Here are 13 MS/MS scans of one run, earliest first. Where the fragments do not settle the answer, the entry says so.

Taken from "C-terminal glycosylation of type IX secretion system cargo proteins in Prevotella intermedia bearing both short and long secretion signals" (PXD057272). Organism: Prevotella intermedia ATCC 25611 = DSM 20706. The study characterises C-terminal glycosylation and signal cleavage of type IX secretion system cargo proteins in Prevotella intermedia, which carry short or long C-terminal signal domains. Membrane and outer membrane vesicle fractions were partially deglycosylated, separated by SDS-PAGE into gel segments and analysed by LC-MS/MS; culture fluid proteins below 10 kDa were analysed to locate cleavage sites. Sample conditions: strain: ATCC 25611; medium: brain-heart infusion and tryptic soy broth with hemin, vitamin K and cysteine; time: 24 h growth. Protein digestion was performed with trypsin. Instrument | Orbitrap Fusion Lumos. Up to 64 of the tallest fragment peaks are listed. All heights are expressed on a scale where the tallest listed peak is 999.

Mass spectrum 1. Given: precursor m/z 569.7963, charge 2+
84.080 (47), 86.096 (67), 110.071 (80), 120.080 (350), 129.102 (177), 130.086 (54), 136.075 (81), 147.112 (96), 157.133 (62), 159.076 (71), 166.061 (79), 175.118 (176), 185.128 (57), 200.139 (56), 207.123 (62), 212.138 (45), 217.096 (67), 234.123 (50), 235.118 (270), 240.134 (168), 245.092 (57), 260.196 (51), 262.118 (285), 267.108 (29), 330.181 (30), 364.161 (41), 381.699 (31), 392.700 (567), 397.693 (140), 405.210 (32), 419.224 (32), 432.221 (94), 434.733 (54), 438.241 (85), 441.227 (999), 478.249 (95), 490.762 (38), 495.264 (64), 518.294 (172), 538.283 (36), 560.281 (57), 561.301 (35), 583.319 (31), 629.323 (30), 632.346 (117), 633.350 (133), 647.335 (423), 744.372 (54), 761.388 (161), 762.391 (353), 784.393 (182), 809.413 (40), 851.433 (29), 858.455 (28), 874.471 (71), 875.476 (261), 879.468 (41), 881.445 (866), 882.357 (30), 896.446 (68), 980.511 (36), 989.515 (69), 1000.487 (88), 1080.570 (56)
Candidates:
#1 GTVPHEVE(me)TR, fairly confident, 85%
#2 other, doubtful, 15%
Interpreted peaks: {"110.071": "H immonium", "159.076": "b2", "175.118": "y1", "207.123": "int PH-28", "235.118": "int PH", "240.134": "b3-18", "267.108": "int HE", "364.161": "int PHE", "392.700": "y6^2+", "419.224": "y3", "441.227": "y7^2+", "490.762": "y8^2+", "518.294": "y4", "629.323": "y5-18", "647.335": "y5", "784.393": "y6", "881.445": "y7", "980.511": "y8"}

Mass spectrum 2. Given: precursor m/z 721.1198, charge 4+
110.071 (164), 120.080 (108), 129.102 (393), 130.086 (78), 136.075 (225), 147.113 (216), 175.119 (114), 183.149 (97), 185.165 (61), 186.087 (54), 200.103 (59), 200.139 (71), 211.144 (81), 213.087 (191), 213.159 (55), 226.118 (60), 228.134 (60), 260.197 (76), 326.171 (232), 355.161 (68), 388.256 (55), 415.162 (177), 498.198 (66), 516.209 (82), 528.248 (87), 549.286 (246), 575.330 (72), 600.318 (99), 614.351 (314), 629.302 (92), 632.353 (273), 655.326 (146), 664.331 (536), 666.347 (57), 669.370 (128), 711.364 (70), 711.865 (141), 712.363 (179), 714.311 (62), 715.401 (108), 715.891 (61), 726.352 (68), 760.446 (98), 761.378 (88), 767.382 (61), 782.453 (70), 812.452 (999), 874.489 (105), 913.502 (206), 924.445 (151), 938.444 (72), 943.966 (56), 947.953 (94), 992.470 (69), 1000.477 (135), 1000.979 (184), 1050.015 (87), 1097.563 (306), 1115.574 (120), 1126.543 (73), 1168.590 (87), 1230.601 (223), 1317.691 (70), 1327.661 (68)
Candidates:
#1 KAGINANLVDSDDHIESNINKGWLTR at M+1, fairly confident, 90%
Interpreted peaks: {"110.071": "H immonium", "120.080": "b3-18^2+", "175.119": "y1", "200.139": "b2", "575.330": "y4", "632.353": "y5", "669.370": "b7", "715.891": "y12^2+", "760.446": "y6", "782.453": "b8", "874.489": "y7", "938.444": "b18-18^2+", "1000.477": "y17^2+", "1000.979": "y17^2+ isotope", "1050.015": "y18^2+", "1317.691": "y11"}

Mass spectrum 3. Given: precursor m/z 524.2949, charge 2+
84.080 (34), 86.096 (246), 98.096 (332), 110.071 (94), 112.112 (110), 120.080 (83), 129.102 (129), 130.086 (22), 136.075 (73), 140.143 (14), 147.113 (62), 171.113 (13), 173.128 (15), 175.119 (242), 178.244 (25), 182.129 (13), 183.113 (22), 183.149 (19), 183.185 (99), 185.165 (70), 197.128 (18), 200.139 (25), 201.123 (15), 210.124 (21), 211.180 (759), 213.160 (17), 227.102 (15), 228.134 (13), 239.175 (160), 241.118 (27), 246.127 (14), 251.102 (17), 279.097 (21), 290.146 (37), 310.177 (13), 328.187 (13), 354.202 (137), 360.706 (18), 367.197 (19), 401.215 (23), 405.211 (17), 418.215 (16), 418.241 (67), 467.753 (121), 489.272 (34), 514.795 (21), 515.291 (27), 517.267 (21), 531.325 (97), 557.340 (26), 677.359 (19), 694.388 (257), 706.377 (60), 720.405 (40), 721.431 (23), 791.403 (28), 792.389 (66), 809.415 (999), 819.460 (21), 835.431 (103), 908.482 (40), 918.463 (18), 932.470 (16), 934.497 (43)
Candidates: none found

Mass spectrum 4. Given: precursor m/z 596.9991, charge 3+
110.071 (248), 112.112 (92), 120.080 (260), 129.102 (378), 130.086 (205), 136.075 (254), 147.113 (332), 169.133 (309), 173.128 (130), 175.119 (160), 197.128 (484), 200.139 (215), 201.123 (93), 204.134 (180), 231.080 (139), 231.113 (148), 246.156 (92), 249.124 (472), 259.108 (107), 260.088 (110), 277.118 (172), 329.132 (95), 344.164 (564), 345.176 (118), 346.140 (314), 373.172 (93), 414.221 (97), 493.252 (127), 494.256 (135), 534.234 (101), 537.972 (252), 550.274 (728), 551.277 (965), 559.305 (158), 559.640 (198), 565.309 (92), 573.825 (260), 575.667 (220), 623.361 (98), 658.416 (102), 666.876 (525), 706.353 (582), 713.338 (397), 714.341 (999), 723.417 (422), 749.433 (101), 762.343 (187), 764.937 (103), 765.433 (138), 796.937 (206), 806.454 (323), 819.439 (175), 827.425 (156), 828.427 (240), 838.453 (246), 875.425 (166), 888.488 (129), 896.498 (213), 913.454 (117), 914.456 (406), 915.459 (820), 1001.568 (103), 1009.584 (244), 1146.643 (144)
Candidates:
#1 (+26)-IGM(ox)ISVHLYRPFSVK, tentative, 60%
#2 other, tentative, 40%
Interpreted peaks: {"110.071": "H immonium", "112.112": "a1", "120.080": "F immonium", "129.102": "y1-18", "130.086": "y1-17", "136.075": "Y immonium", "147.113": "y1", "169.133": "a2", "197.128": "b2", "344.164": "b3", "565.309": "y9-17^2+", "573.825": "y9^2+", "575.667": "parent-64^3+", "623.361": "y10^2+", "666.876": "y11^2+", "723.417": "y12^2+", "764.937": "y13-64^2+", "765.433": "y13-64^2+ isotope", "796.937": "y13^2+", "896.498": "y7", "1009.584": "y8", "1146.643": "y9"}

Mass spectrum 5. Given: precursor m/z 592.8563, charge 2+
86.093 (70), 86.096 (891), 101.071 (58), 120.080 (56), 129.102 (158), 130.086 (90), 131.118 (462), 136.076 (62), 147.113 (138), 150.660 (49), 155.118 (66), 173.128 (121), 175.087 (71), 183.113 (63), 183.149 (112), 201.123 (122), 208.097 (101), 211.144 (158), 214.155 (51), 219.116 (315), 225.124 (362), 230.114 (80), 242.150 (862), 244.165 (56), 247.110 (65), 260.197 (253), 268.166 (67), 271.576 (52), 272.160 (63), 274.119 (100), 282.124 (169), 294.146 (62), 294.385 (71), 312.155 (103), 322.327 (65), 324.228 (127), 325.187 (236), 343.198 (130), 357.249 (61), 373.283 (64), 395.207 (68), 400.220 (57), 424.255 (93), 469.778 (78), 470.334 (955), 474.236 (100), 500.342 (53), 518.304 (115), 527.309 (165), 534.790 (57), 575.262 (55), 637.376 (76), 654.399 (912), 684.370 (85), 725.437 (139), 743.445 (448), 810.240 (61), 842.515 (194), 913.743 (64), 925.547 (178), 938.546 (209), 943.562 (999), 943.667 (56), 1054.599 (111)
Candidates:
#1 IQTVAW(ox)PIIK, leaning, 75%
#2 other, doubtful, 25%
Interpreted peaks: {"86.096": "L/I immonium", "101.071": "Q immonium", "129.102": "y1-18", "130.086": "y1-17", "147.113": "y1", "173.128": "int TV-28", "183.113": "int TV-18", "183.149": "int PI-28", "201.123": "int TV", "211.144": "int PI", "214.155": "a2", "225.124": "b2-17", "230.114": "int QT", "242.150": "b2", "260.197": "y2", "272.160": "int TVA", "274.119": "int AW(ox)", "324.228": "int PII", "325.187": "b3-18", "343.198": "b3", "373.283": "y3", "400.220": "int QTVA", "424.255": "b4-18", "470.334": "y4", "474.236": "int TVAW(ox)", "527.309": "y9-18^2+", "743.445": "y6", "842.515": "y7", "925.547": "y8-18", "943.562": "y8", "1054.599": "y9-17"}

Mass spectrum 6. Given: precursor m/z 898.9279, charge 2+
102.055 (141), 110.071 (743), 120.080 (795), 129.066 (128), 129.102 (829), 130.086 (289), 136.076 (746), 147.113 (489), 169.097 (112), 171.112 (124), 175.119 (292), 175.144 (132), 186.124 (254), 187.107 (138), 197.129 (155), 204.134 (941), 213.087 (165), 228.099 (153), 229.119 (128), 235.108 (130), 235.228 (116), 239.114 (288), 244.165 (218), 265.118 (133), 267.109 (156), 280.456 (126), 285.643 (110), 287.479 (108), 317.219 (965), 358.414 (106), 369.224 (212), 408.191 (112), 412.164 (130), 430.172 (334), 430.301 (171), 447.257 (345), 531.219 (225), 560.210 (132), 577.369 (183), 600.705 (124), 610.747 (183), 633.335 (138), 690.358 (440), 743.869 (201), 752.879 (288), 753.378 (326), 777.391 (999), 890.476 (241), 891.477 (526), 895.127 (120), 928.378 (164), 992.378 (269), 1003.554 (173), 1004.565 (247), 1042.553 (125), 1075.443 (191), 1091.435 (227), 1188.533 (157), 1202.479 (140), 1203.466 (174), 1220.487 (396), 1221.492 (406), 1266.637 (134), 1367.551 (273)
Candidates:
#1 YEHTW(diox)ENVEFILGK, fairly confident, 85%
#2 other, doubtful, 15%
Interpreted peaks: {"102.055": "E immonium", "110.071": "H immonium", "120.080": "F immonium", "129.102": "y1-18", "130.086": "y1-17", "136.076": "Y immonium", "147.113": "y1", "171.112": "int LG", "186.124": "y2-18", "187.107": "y2-17", "204.134": "y2", "229.119": "int VE", "239.114": "int HT", "265.118": "a2", "267.109": "int EH", "317.219": "y3", "412.164": "b3-18", "430.172": "b3", "430.301": "y4", "531.219": "b4", "577.369": "y5", "610.747": "b9^2+", "743.869": "y12-18^2+", "752.879": "y12^2+", "753.378": "y12^2+ isotope", "992.378": "b7", "1091.435": "b8", "1202.479": "b9-18", "1203.466": "b9-17", "1220.487": "b9", "1221.492": "b9 isotope", "1266.637": "y10", "1367.551": "b10"}

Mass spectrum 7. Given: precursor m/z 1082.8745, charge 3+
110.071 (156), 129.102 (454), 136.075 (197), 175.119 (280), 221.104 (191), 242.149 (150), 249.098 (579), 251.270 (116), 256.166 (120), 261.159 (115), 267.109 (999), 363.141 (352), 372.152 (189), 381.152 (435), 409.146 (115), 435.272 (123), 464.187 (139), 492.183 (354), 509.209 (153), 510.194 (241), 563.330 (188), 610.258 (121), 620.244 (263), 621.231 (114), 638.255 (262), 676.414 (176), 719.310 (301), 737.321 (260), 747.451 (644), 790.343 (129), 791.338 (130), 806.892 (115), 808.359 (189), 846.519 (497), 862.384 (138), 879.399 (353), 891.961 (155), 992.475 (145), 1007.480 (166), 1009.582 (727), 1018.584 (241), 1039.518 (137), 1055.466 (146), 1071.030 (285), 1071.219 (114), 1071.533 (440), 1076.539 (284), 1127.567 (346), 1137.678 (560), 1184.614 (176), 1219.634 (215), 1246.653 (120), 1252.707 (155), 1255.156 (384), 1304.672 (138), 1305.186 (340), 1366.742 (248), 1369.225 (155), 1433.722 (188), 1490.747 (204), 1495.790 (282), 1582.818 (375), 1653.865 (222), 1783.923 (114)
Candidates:
#1 EHNEQVAAILKDDEASENDKYVALQFLR at M+1, confident, 99%
Interpreted peaks: {"110.071": "H immonium", "136.075": "Y immonium", "175.119": "y1", "242.149": "int LQ", "249.098": "b2-18", "256.166": "int AAI", "261.159": "int FL", "267.109": "b2", "363.141": "b3-18", "372.152": "int NEQ", "381.152": "b3", "435.272": "y3", "492.183": "b4-18", "509.209": "int HNEQ", "510.194": "b4", "563.330": "y4", "610.258": "a5", "620.244": "b5-18", "621.231": "b5-17", "638.255": "b5", "676.414": "y5", "719.310": "b6-18", "737.321": "b6", "747.451": "y6", "790.343": "b7-18", "791.338": "b7-17", "808.359": "b7", "846.519": "y7", "879.399": "b8", "891.961": "y15^2+", "992.475": "b9", "1009.582": "y8", "1071.030": "y18^2+", "1071.533": "y18^2+ isotope", "1076.539": "parent-18^3+", "1127.567": "y19^2+", "1137.678": "y9", "1219.634": "y21^2+", "1252.707": "y10", "1255.156": "y22^2+", "1304.672": "y23^2+", "1366.742": "y11", "1495.790": "y12", "1582.818": "y13", "1653.865": "y14"}

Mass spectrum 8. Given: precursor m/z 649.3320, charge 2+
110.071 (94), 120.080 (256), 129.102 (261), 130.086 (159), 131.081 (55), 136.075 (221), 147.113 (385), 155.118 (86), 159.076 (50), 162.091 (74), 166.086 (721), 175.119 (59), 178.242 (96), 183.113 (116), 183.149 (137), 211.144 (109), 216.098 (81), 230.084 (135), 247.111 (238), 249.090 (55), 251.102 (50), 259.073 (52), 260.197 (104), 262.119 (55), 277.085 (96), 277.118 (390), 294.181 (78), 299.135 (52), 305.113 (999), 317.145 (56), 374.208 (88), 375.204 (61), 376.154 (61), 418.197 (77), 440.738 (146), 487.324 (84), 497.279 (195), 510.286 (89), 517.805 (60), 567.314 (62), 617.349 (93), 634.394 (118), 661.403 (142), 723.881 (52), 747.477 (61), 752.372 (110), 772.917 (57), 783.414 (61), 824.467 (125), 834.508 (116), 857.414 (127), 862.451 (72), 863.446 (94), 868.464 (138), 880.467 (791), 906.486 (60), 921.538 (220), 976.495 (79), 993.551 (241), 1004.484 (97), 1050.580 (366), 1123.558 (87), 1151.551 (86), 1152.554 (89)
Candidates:
#1 (+26)-YDLPARDFFK, leaning, 80%
#2 other, doubtful, 20%
Interpreted peaks: {"120.080": "F immonium", "129.102": "y1-18", "130.086": "y1-17", "136.075": "Y immonium", "147.113": "y1", "162.091": "a1", "183.149": "int LP-28", "211.144": "int LP", "277.118": "a2", "294.181": "y2", "305.113": "b2", "418.197": "b3", "440.738": "y7^2+", "497.279": "y8^2+", "783.414": "y6", "857.414": "b7", "862.451": "y7-18", "863.446": "y7-17", "880.467": "y7", "993.551": "y8", "1004.484": "b8", "1123.558": "a9", "1151.551": "b9", "1152.554": "b9 isotope"}

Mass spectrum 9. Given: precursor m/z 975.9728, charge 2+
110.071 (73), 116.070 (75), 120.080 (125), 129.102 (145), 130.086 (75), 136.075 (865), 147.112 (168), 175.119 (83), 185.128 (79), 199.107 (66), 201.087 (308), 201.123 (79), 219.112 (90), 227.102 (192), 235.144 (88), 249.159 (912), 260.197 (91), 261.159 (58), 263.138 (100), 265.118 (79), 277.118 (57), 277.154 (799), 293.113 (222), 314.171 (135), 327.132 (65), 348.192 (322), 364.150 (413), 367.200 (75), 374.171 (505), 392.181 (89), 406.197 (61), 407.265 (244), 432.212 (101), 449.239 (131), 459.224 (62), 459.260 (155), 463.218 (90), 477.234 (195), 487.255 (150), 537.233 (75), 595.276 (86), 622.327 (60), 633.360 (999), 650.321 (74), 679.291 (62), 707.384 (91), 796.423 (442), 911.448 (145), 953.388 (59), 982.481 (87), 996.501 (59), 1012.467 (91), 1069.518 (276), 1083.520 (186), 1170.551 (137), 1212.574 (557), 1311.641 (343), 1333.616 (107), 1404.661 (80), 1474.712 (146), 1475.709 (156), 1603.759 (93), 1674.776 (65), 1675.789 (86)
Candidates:
#1 YLAEYVE(me)SADYPEFIK, fairly confident, 90%
Interpreted peaks: {"120.080": "F immonium", "129.102": "y1-18", "130.086": "y1-17", "136.075": "Y immonium", "147.112": "y1", "185.128": "int LA", "199.107": "int PE-28", "201.087": "int AE", "227.102": "int PE", "235.144": "int YV-28", "249.159": "a2", "260.197": "y2", "261.159": "int FI", "263.138": "int YV", "265.118": "int EY-28", "277.118": "int EF", "277.154": "b2", "293.113": "int EY", "314.171": "int LAE", "348.192": "b3", "364.150": "int AEY", "374.171": "int PEF", "392.181": "int EYV", "406.197": "int YVE(me)", "407.265": "y3", "449.239": "a4", "459.224": "b4-18", "463.218": "int AEYV", "477.234": "b4", "487.255": "int PEFI", "537.233": "int YPEF", "633.360": "y5", "796.423": "y6", "911.448": "y7", "982.481": "y8", "1069.518": "y9", "1212.574": "y10", "1311.641": "y11", "1474.712": "y12", "1475.709": "y12 isotope", "1603.759": "y13", "1674.776": "y14", "1675.789": "y14 isotope"}

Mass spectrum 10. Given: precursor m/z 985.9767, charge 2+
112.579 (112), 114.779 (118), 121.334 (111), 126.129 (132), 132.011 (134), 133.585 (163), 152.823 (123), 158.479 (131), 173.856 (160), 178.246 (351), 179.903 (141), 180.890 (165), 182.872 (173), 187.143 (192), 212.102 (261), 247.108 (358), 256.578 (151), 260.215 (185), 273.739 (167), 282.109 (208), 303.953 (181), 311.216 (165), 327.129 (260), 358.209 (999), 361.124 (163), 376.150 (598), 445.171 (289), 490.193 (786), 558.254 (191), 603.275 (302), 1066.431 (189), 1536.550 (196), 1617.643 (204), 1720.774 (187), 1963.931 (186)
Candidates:
#1 (+26)-YGENIYFNSLEASVPNK, tentative, 40%
#2 other, tentative, 60%
Interpreted peaks: {"247.108": "b2", "358.209": "y3", "376.150": "b3", "490.193": "b4", "603.275": "b5"}

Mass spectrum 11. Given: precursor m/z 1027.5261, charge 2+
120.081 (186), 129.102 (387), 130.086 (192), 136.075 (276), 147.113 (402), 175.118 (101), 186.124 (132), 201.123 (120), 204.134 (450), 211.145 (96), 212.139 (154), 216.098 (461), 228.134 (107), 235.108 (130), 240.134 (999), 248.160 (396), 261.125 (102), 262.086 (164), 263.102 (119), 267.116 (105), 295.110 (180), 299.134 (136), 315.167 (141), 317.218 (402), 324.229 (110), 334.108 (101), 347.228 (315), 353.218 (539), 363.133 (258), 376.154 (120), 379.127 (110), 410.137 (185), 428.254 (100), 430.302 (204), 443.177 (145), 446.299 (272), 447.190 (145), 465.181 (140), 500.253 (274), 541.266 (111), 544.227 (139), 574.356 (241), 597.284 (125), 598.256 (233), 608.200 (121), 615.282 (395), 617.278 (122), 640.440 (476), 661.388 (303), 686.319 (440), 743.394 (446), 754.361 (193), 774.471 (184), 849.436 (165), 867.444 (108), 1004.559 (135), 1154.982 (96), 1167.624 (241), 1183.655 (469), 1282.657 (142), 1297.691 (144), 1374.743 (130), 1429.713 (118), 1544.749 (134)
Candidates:
#1 (+26)-VNLM(ox)DAANPETDTPIIIGK, fairly confident, 90%
Interpreted peaks: {"129.102": "y1-18", "130.086": "y1-17", "147.113": "y1", "186.124": "y2-18", "204.134": "y2", "211.145": "int PI", "212.139": "a2", "228.134": "int NL", "240.134": "b2", "261.125": "int LM(ox)", "317.218": "y3", "324.229": "int PII", "334.108": "int M(ox)DA", "353.218": "b3", "376.154": "int LM(ox)D", "430.302": "y4", "443.177": "int PETD", "447.190": "int LM(ox)DA", "500.253": "b4", "544.227": "int PETDT", "598.256": "b5-17", "615.282": "b5", "640.440": "y6", "686.319": "b6", "1183.655": "y11", "1297.691": "y12"}

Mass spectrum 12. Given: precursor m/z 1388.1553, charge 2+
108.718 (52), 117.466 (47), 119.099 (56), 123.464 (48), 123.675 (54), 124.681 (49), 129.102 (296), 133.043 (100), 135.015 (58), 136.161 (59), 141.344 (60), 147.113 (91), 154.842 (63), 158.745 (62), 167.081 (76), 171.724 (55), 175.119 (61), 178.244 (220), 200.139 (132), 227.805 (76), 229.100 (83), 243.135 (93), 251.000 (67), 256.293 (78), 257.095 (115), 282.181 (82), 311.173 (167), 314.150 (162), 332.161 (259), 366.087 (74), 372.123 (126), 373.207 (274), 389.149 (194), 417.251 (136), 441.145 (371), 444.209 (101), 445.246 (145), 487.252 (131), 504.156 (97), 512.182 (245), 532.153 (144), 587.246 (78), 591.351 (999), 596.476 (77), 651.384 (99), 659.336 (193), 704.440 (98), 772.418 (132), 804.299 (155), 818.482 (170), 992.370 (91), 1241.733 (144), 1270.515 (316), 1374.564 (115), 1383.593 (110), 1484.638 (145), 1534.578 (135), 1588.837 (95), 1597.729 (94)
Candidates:
#1 C(pyrocam)LDC(cam)AKPTC(cam)VEGC(cam)PVNINIPSFIK, tentative, 40%
#2 other, tentative, 60%
Interpreted peaks: {"129.102": "y1-18", "133.043": "C(cam) immonium", "147.113": "y1", "229.100": "a2", "257.095": "b2", "311.173": "int PVN", "314.150": "int PSF-18", "332.161": "int PSF", "372.123": "b3", "389.149": "int LDC(cam)", "445.246": "int IPSF", "504.156": "a4", "532.153": "b4", "587.246": "int PTC(cam)VE", "591.351": "y5", "651.384": "int PVNINI", "704.440": "y6", "818.482": "y7", "1241.733": "y11", "1374.564": "b12", "1534.578": "b13"}

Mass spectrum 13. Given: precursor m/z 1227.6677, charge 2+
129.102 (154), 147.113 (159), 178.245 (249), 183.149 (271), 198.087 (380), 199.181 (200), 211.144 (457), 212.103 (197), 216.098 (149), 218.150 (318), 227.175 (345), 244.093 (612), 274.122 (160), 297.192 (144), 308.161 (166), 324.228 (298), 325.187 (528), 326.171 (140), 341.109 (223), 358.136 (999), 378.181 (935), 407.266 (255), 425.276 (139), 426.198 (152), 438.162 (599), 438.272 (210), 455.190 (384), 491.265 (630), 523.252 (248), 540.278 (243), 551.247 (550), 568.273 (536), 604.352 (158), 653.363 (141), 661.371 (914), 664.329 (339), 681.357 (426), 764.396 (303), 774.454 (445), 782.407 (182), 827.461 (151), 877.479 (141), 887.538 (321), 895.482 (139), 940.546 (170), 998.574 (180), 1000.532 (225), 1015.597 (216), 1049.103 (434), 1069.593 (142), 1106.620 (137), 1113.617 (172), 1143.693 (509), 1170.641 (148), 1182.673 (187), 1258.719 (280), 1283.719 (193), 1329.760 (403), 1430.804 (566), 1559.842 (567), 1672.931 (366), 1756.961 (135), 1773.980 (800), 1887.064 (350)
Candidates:
#1 N(deam)QNPIITLETADKQLLGLIC(cam)AK, leaning, 65%
#2 NQ(deam)NPIITLETADKQLLGLIC(cam)AK, doubtful, 35%
Interpreted peaks for the leading candidate: {"129.102": "y1-18", "147.113": "y1", "183.149": "int PI-28", "199.181": "int II-28", "211.144": "int PI", "212.103": "int NP", "216.098": "a2", "218.150": "y2", "227.175": "int II", "244.093": "b2", "274.122": "int IC(cam)", "324.228": "int PII", "325.187": "int NPI", "341.109": "b3-17", "358.136": "b3", "378.181": "y3", "425.276": "int PIIT", "438.162": "b4-17", "438.272": "int NPII", "455.190": "b4", "491.265": "y4", "540.278": "a5", "551.247": "b5-17", "568.273": "b5", "604.352": "y5", "653.363": "a6", "661.371": "y6", "664.329": "b6-17", "681.357": "b6", "764.396": "b7-18", "774.454": "y7", "782.407": "b7", "877.479": "b8-18", "887.538": "y8", "895.482": "b8", "998.574": "y9-17", "1015.597": "y9", "1049.103": "y19^2+", "1143.693": "y10", "1258.719": "y11", "1329.760": "y12", "1430.804": "y13", "1559.842": "y14", "1672.931": "y15", "1756.961": "y16-17", "1773.980": "y16", "1887.064": "y17"}